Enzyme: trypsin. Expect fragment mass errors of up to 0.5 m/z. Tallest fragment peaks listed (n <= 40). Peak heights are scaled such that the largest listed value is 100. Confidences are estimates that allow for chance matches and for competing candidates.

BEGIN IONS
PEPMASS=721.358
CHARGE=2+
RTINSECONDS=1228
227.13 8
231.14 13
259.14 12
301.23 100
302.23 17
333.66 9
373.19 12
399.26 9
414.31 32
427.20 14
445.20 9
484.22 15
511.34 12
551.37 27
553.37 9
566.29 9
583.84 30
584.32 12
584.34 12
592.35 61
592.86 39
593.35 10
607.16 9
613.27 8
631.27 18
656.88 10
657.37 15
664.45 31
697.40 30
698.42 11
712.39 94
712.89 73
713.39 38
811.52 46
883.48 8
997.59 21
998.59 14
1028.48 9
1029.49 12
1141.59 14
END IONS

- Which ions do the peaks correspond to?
  301.23: y3, 414.31: y4, 551.37: y5, 664.45: y6, 811.52: y7, 997.59: y9, 592.35: y10²⁺, 656.88: y11²⁺, 259.14: b2, 445.20: b3, 631.27: b5, 1028.48: b8, 1141.59: b9, 427.20: b3-H2O, 484.22: b4-H2O, 613.27: b5-H2O, 231.14: a2, 712.39: parent-H2O²⁺, 998.59: y9+i

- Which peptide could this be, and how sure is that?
  EEWGEFLHLPGK - near certain